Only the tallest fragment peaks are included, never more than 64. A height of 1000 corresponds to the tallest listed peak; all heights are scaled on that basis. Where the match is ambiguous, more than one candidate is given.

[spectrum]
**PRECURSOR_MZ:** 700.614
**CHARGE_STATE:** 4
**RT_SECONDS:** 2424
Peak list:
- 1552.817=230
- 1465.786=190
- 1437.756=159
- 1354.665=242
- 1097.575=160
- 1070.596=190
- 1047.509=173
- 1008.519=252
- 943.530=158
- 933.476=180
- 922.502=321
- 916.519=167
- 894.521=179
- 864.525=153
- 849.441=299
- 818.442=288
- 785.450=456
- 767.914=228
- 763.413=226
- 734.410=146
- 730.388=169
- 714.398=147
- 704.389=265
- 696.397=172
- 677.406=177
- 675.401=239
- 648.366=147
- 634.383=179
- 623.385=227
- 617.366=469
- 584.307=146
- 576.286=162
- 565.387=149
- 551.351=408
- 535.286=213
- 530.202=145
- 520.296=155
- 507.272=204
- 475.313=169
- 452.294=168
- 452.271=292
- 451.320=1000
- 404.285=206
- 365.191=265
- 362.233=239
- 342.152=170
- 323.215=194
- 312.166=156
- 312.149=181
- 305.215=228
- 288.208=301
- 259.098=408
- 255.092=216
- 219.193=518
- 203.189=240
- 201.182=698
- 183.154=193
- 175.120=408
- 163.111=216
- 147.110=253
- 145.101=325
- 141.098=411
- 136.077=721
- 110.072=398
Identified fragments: {"175.120": "y(1)", "288.208": "y(2)", "617.366": "y(5)", "704.389": "y(6)", "818.442": "y(7)", "933.476": "y(8)", "1047.509": "y(9)", "551.351": "b(2)", "785.450": "b(4)", "922.502": "b(5)", "535.286": "b(6)^2+", "1465.786": "b(10)", "1552.817": "b(11)", "696.397": "b(3)-18", "767.914": "b(11)-18^2+", "894.521": "a(5)", "110.072": "immonium H", "136.077": "immonium Y", "305.215": "intact tag"}
Interpretation: [+304.2054]-FVYAHFPIN[+0.9840]ASISNN[+0.9840]NSSIEIR [moderate, 70%] / [+304.2054]-FVYAHFPINASISNN[+0.9840]NSSIEIR picked at isotope +1 [very low, 5%] / anything else [very low, 25%]
Either deamidation, or the instrument picked a heavier isotope.
Observed mass: 2798.427 Da

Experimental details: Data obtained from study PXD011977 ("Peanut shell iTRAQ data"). The sample is from Arachis hypogaea. Sample details: run type: fraction series; material: shell; extract: high-pH reversed-phase peptide fraction; itraq channels: mixed treatment conditions. Protein cleavage by trypsin. MS used: TripleTOF 5600.